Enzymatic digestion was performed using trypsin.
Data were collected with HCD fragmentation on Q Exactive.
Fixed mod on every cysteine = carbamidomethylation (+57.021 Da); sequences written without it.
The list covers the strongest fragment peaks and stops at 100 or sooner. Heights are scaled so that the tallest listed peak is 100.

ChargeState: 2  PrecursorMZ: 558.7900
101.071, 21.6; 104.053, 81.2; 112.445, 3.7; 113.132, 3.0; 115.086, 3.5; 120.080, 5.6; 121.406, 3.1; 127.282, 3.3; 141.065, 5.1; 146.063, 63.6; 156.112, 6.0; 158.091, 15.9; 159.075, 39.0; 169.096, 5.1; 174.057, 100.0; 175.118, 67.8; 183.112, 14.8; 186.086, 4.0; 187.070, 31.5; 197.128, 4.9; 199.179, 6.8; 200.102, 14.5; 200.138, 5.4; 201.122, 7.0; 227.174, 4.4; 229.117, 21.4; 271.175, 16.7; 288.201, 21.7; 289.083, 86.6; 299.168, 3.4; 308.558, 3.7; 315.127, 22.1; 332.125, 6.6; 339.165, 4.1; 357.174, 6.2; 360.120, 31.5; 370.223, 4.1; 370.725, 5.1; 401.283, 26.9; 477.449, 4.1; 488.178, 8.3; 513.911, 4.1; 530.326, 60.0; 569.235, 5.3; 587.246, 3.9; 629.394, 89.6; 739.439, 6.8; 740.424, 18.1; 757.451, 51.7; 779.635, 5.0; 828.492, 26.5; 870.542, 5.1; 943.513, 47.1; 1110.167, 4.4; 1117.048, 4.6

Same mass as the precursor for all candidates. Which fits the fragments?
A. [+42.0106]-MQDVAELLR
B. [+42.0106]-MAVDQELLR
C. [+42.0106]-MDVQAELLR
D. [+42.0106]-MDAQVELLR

Best fit: D
How many b and y ions match? 7 for A, 7 for B, 9 for C and 13 for D.

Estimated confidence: secure
Ion assignments: 175.118 is y1; 288.201 is y2; 401.283 is y3; 530.326 is y4; 629.394 is y5; 757.451 is y6; 828.492 is y7; 943.513 is y8; 174.057 is b1; 289.083 is b2; 360.120 is b3; 488.178 is b4; 587.246 is b5; 158.091 is y1-17; 271.175 is y2-17; 739.439 is y6-18; 740.424 is y6-17; 370.223 is y6-18^2+; 569.235 is b5-18; 146.063 is a1; 332.125 is a3; 159.075 is int. DA-28; 187.070 is int. DA; 199.179 is int. LL-28; 200.102 is int. AQ; 201.122 is int. VE-28; 227.174 is int. LL; 229.117 is int. VE; 299.168 is int. AQV; 315.127 is int. DAQ; 339.165 is int. QVE-18; 357.174 is int. QVE; 101.071 is imm. Q; 104.053 is imm. M